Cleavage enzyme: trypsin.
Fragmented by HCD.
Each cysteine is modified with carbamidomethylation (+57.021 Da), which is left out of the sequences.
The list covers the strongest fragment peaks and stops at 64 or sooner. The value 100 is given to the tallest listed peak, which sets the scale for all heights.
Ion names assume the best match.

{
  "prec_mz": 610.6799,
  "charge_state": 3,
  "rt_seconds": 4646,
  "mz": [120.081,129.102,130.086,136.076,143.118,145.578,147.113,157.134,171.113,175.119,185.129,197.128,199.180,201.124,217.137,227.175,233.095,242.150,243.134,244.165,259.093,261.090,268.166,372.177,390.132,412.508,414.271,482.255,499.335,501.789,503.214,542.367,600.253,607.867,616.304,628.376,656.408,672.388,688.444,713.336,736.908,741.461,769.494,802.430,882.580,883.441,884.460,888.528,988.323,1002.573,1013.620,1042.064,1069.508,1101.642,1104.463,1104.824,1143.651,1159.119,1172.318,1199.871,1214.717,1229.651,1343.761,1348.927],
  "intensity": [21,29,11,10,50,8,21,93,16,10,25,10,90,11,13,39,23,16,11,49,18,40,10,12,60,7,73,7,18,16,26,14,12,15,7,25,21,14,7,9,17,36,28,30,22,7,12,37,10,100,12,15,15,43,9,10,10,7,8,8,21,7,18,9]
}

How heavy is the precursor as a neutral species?
In daltons, 1829.018, from (m/z − 1.00728) × 3.

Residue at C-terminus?
K (lysine).

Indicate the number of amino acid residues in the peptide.
Peptide length = 15 residues.

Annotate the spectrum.
120.081 -> imm(F) | 129.102 -> y1-H2O | 130.086 -> y1-NH3 | 147.113 -> y1 | 197.128 -> int VP | 199.180 -> a2 | 227.175 -> b2 | 233.095 -> int ME-CO | 243.134 -> int EL | 244.165 -> y2 | 259.093 -> int EE | 261.090 -> int ME | 372.177 -> int EEL | 390.132 -> int MEE | 499.335 -> y4 | 501.789 -> y8++ | 503.214 -> int LMEE | 607.867 -> y10++ | 616.304 -> b5 | 628.376 -> y5 | 672.388 -> y11++ | 736.908 -> y12++ | 741.461 -> y6 | 802.430 -> y13++ | 888.528 -> y7 | 1002.573 -> y8 | 1101.642 -> y9 | 1214.717 -> y10 | 1343.761 -> y11

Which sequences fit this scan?
  LLMEELVNFIERVPK	99%

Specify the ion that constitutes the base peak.
The signal at m/z 1002.573 is annotated y8: the last 8 residues (NFIERVPK), charge 1+.

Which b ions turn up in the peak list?
b2 and b5.